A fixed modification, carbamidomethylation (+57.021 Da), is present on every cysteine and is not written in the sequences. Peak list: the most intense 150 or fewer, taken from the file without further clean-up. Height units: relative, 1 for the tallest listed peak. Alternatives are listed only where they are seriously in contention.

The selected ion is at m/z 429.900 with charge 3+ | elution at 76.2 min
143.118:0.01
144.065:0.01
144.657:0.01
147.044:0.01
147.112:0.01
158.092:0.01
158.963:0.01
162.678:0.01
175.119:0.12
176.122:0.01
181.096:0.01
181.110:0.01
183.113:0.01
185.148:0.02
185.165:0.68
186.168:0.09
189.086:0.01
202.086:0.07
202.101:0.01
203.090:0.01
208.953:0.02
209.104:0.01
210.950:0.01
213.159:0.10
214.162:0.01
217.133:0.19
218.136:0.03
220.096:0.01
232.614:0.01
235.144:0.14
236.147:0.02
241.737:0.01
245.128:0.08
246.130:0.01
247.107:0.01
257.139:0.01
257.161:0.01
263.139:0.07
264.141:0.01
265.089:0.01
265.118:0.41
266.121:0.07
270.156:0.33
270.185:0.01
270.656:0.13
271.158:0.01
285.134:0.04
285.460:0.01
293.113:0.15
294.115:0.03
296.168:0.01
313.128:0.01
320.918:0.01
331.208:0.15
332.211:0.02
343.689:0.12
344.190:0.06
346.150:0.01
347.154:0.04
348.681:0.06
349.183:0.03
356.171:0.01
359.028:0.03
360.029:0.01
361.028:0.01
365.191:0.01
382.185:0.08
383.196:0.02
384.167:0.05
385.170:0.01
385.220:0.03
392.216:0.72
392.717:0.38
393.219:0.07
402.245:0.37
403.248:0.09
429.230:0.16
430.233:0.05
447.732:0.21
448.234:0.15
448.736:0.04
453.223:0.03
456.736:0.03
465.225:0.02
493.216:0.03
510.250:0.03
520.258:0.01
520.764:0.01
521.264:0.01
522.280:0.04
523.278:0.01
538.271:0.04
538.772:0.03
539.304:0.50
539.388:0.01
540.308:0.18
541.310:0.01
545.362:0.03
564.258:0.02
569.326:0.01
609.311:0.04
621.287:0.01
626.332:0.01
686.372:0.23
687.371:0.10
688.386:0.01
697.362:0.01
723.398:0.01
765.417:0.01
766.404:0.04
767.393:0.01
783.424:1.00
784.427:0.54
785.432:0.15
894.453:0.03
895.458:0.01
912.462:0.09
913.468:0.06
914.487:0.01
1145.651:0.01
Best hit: LVYEPFHAGVR (0.99)
Chemical formula: C61H90N16O15
Monoisotopic mass: 1286.6772 Da
Matched intensity: 89%
Observed mass: 1286.678 Da
Order not shown by the fragments: L1-V2, G9-V10
Fragment assignments: y1-NH3 (158.092) | y1 (175.119) | y1 isotope (176.122) | HA-CO internal (181.110) | a2 (185.165) | a2 isotope (186.168) | HA internal (209.104) | b2 (213.159) | b2 isotope (214.162) | PF-CO internal (217.133) | PF-CO internal isotope (218.136) | VY-CO internal (235.144) | VY-CO internal isotope (236.147) | PF internal (245.128) | PF internal isotope (246.130) | FH-CO internal (257.139) | y2-NH3 (257.161) | VY internal (263.139) | VY internal isotope (264.141) | YE-CO internal (265.118) | YE-CO internal isotope (266.121) | y5²⁺ (270.156) | y5²⁺ isotope (270.656) | y5²⁺ 2nd isotope (271.158) | FH internal (285.134) | YE internal (293.113) | YE internal isotope (294.115) | y3 (331.208) | y3 isotope (332.211) | y6²⁺ (343.689) | y6²⁺ isotope (344.190) | FHA internal (356.171) | HAGV internal (365.191) | PFH internal (382.185) | y4-NH3 (385.220) | y7²⁺ (392.216) | y7²⁺ isotope (392.717) | y7²⁺ 2nd isotope (393.219) | y4 (402.245) | y4 isotope (403.248) | y8-H2O²⁺ (447.732) | y8-H2O²⁺ isotope (448.234) | y8-H2O²⁺ 2nd isotope (448.736) | PFHA internal (453.223) | y8²⁺ (456.736) | y5-NH3 (522.280) | y5-NH3 isotope (523.278) | y9²⁺ (538.271) | y9²⁺ isotope (538.772) | y5 (539.304) | y5 isotope (540.308) | y5 2nd isotope (541.310) | PFHAGV internal (609.311) | y6 (686.372) | y6 isotope (687.371) | y7-NH3 (766.404) | y7 (783.424) | y7 isotope (784.427) | y7 2nd isotope (785.432) | y8-H2O (894.453) | y8-H2O isotope (895.458) | y8 (912.462) | y8 isotope (913.468)

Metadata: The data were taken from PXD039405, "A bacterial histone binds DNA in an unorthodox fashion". Protease used: trypsin. Fragmentation method: HCD.